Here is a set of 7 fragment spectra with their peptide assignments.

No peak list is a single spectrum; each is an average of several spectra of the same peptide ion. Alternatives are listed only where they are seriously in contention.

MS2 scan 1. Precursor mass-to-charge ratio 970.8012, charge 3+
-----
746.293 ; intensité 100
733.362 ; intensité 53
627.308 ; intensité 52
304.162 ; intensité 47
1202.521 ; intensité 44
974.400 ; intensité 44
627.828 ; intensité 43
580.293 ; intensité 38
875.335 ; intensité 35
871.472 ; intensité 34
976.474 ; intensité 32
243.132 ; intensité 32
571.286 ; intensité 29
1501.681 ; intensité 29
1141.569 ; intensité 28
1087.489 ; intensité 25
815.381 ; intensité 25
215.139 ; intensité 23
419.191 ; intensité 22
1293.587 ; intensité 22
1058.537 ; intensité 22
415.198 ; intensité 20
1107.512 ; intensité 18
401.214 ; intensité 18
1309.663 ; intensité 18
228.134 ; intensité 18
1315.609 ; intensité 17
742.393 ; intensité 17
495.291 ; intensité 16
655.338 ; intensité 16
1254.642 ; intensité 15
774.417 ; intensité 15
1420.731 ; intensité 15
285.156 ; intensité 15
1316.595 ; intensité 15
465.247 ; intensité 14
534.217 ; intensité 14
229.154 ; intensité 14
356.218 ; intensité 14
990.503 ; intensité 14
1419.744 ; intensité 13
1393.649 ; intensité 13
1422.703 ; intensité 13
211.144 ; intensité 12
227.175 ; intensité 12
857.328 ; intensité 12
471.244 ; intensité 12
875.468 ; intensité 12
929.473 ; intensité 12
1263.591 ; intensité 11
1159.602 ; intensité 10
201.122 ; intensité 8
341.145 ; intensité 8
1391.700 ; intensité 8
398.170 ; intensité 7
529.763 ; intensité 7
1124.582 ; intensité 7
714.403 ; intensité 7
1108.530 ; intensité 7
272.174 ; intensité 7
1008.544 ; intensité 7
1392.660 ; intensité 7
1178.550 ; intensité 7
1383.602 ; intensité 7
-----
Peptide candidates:
1) LEVEESQPLVN[+0.9840]AVWIDLVEPDDDER (confidence 0.99)
Formula: C127H196N30O48; Protein's organism: Escherichia coli; Order not shown by the fragments: L1-E2, V3-E4, E5-Q7, P8-V10, N11-V13, P20-D21, E24-R25
Annotated peaks: 304.16 y2, 419.19 y3, 534.22 y4, 746.29 y6, 875.34 y7, 974.40 y8, 1087.49 y9, 1202.52 y10, 1315.61 y11, 1501.68 y12, 243.13 b2, 471.24 b4, 815.38 b7, 1124.58 b10, 857.33 y7-18, 1391.70 b13-18, 1392.66 b13-17, 215.14 a2, 211.14 int(PL), 415.20 int(WID), 1316.60 y11 M+1

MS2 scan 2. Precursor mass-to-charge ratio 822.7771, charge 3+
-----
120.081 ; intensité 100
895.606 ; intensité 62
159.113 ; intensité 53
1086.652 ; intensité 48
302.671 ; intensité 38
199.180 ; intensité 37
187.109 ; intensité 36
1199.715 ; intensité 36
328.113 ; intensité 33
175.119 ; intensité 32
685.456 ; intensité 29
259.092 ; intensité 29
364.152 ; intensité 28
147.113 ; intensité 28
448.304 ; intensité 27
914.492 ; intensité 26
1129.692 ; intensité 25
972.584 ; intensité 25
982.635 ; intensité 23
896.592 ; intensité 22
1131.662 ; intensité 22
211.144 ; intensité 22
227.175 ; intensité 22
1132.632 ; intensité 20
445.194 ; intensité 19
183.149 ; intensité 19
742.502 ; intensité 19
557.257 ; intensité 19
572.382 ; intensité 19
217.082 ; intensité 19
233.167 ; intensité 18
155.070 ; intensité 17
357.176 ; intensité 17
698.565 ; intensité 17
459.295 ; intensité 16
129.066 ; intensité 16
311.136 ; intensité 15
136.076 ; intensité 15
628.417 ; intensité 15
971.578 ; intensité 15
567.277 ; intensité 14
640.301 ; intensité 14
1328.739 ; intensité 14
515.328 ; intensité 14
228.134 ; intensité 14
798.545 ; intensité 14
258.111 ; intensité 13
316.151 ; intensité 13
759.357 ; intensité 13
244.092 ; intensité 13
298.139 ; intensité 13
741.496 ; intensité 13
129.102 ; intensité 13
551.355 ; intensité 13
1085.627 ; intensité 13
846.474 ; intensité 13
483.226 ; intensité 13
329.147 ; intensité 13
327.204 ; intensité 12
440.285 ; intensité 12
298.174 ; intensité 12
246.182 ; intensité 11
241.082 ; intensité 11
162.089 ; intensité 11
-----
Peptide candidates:
1) LISEFYPDDSGLFSPLLLNVVK (confidence 0.90)
Formula: C117H180N24O34; Order not shown by the fragments: S3-L12, N19-V20
Annotated peaks: 147.11 y1, 246.18 y2, 459.30 y4, 572.38 y5, 685.46 y6, 798.55 y7, 895.61 y8, 448.30 y8^2, 982.64 y9, 1129.69 y10, 227.18 b2, 129.10 y1-18, 199.18 a2, 298.17 int(SPL), 327.20 int(LNV), 328.11 int(PDD), 364.15 int(SEF), 440.29 int(LLNV), 551.36 int(PLLLN), 120.08 imm(F), 136.08 imm(Y)

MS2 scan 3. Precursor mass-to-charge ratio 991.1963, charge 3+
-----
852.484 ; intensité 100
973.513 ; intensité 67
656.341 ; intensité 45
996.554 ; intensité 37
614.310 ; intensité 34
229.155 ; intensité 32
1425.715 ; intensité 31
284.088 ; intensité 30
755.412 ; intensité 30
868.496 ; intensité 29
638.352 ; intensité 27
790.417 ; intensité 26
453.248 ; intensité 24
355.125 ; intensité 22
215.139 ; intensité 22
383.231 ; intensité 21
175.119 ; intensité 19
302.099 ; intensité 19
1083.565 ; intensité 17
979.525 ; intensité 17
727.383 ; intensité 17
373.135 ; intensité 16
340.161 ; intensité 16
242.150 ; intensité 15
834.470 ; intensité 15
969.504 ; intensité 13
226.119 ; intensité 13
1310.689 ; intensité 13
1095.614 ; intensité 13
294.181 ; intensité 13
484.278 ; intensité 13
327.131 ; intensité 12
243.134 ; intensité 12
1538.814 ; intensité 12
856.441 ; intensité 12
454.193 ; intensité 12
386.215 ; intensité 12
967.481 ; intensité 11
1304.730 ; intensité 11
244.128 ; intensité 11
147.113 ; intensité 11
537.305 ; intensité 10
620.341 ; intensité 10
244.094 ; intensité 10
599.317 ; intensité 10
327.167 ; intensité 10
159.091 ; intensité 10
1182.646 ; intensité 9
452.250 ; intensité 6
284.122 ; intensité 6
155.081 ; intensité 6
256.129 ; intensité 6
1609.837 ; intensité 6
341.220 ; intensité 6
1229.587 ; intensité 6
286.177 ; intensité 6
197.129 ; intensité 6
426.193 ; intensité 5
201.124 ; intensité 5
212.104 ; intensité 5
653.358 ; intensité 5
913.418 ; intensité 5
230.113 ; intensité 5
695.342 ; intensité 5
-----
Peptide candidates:
1) KM[+15.9949]NFLPVKVTSTAIDQVQVELPMPNR (confidence 0.90)
Formula: C131H219N35O39S2; Order not shown by the fragments: K1-V9, T10-T12, Q18-V19, P22-M23, P24-N25
Annotated peaks: 175.12 y1, 386.22 y3, 614.31 y5, 727.38 y6, 856.44 y7, 1083.57 y9, 1182.65 y10, 1310.69 y11, 1425.72 y12, 1538.81 y13, 1609.84 y14, 537.31 b9^2

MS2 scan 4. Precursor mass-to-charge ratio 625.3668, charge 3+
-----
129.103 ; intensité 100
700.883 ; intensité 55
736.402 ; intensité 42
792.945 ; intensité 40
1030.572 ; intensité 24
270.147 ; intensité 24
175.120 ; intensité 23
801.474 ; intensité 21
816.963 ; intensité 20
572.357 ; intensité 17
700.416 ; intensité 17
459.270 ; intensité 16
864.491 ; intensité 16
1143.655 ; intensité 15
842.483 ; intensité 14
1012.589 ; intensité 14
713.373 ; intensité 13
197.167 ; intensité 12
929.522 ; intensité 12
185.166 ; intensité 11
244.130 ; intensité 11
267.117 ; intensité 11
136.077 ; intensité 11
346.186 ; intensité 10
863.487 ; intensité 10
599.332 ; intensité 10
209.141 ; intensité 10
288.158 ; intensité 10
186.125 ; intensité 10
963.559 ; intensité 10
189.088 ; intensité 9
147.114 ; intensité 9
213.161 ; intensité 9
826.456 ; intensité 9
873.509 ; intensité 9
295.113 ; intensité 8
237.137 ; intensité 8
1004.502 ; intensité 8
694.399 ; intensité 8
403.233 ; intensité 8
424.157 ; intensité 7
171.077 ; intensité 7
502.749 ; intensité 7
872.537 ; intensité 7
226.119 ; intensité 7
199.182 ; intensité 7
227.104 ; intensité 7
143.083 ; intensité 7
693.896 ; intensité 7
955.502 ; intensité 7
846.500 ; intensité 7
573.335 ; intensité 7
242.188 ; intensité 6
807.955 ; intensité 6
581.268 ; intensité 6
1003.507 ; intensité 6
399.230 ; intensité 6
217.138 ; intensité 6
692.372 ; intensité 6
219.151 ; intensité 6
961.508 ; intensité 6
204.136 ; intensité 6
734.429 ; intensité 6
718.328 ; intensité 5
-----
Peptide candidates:
1) KIFVDKITQTQLINGR (confidence 0.99)
Formula: C84H144N24O24; Order not shown by the fragments: F3-V4, D5-K6, N14-G15
Annotated peaks: 175.12 y1, 346.19 y3, 459.27 y4, 572.36 y5, 700.42 y6, 801.47 y7, 929.52 y8, 1030.57 y9, 1143.66 y10, 693.90 y12^2, 816.96 y14^2, 873.51 y15^2, 242.19 b2, 734.43 y13-18^2, 807.96 y14-18^2, 864.49 y15-18^2, 186.13 b3-18^2, 694.40 y12^2 M+1

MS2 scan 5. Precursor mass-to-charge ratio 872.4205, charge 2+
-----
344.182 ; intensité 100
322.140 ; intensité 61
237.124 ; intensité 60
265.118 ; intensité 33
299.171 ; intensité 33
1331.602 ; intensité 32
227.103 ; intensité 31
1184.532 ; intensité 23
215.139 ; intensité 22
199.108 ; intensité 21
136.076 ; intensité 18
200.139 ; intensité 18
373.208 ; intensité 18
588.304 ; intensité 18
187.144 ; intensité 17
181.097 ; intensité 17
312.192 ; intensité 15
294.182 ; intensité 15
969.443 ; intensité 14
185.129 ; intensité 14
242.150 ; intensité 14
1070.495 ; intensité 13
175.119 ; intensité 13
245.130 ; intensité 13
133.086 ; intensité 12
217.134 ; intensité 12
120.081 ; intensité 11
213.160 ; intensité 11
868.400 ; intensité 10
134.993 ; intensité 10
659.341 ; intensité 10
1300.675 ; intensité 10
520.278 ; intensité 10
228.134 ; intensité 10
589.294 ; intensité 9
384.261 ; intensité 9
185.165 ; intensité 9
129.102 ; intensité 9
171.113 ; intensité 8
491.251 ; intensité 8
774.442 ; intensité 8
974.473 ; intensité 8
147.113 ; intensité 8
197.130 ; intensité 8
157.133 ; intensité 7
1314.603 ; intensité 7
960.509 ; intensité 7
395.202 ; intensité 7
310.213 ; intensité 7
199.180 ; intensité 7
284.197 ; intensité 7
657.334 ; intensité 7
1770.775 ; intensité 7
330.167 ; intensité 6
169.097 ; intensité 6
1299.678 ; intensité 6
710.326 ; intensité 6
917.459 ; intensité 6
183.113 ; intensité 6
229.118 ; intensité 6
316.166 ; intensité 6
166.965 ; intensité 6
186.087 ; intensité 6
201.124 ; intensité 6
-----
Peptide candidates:
1) LAN[+0.9840]IFNTTSAWEYGR (confidence 0.99)
Formula: C79H114N20O25; Protein's organism: Escherichia coli; Order not shown by the fragments: L1-A2, N3-I4, S9-A10, W11-E12, Y13-G14
Annotated peaks: 175.12 y1, 395.20 y3, 710.33 y5, 868.40 y7, 969.44 y8, 1070.50 y9, 1184.53 y10, 1331.60 y11, 185.13 b2, 157.13 a2, 120.08 imm(F), 136.08 imm(Y)

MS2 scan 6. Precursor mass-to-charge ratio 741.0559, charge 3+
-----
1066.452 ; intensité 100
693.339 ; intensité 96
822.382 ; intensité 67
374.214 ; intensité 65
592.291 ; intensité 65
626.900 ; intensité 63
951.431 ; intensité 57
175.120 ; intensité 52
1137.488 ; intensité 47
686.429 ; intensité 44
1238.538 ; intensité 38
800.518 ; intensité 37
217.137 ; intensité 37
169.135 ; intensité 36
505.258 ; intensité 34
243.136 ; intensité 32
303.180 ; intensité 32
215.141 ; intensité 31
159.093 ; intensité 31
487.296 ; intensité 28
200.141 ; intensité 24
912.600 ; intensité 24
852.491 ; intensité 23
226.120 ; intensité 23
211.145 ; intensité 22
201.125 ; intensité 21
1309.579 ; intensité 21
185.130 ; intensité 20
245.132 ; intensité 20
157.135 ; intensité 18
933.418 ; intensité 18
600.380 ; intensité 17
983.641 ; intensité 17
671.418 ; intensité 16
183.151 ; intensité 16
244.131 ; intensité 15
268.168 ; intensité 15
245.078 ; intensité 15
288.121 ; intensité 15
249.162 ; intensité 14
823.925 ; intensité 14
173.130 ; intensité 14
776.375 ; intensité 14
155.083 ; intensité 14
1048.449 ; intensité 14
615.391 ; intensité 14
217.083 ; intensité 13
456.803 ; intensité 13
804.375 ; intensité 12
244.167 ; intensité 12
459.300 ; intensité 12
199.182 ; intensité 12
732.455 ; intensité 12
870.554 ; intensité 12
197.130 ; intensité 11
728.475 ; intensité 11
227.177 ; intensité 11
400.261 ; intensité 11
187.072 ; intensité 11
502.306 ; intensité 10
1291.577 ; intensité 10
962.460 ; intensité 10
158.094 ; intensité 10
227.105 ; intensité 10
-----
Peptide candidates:
1) LAKPLYILATADEETSMAGAR (confidence 0.99)
Formula: C97H161N25O32S; Order not shown by the fragments: L1-A2, K3-Y6, G19-A20
Annotated peaks: 175.12 y1, 303.18 y3, 374.21 y4, 505.26 y5, 592.29 y6, 693.34 y7, 822.38 y8, 951.43 y9, 1066.45 y10, 1137.49 y11, 1238.54 y12, 1309.58 y13, 185.13 b2, 686.43 b6, 400.26 b7^2, 912.60 b8, 456.80 b8^2, 983.64 b9, 158.09 y1-17, 804.38 y8-18, 933.42 y9-18, 1048.45 y10-18, 1291.58 y13-18, 197.13 b4-17^2, 157.14 a2, 183.15 int(PL-28), 187.07 int(AD), 199.18 int(IL-28), 200.14 int(AK), 211.15 int(PL), 217.08 int(DE-28), 226.12 int(ATA-18), 227.18 int(IL), 244.13 int(ATA), 245.08 int(DE), 288.12 int(TAD), 487.30 int(PLYI), 502.31 int(KPLY), 600.38 int(PLYIL), 671.42 int(PLYILA)

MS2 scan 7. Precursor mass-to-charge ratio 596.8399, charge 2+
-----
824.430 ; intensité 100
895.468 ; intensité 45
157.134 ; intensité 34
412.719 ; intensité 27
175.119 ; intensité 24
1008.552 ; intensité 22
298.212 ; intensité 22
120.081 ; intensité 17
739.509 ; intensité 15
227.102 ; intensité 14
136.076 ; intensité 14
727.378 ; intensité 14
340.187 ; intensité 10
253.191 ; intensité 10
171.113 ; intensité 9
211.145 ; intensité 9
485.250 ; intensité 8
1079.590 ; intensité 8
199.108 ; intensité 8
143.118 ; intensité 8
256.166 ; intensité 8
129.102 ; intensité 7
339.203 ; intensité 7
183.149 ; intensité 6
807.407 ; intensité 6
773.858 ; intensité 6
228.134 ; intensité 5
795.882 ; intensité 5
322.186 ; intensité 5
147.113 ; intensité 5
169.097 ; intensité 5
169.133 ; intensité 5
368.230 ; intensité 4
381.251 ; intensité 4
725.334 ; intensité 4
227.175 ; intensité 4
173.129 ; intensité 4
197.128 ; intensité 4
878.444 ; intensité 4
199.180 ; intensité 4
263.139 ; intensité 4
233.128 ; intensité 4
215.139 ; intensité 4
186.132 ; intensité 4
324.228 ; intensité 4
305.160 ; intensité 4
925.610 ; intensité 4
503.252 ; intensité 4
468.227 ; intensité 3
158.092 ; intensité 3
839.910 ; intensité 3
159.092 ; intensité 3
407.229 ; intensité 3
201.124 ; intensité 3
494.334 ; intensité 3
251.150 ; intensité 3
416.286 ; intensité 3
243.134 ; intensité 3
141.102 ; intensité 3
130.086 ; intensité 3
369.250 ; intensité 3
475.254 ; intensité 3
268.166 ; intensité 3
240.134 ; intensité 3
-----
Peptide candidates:
1) LAIAPELYFR (confidence 0.99)
Formula: C58H89N13O14; Protein's organism: Escherichia coli; Order not shown by the fragments: E6-L7
Annotated peaks: 175.12 y1, 322.19 y2, 485.25 y3, 727.38 y5, 824.43 y6, 412.72 y6^2, 895.47 y7, 1008.55 y8, 1079.59 y9, 298.21 b3, 369.25 b4, 158.09 y1-17, 305.16 y2-17, 468.23 y3-17, 807.41 y6-17, 878.44 y7-17, 157.13 a2, 141.10 int(AP-28), 169.10 int(AP), 199.11 int(PE-28), 215.14 int(EL-28), 227.10 int(PE), 243.13 int(EL), 256.17 int(AIA), 340.19 int(PEL), 503.25 int(PELY), 120.08 imm(F), 136.08 imm(Y)

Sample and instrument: The sample under study is from Escherichia coli. The spectra were recorded with HCD fragmentation.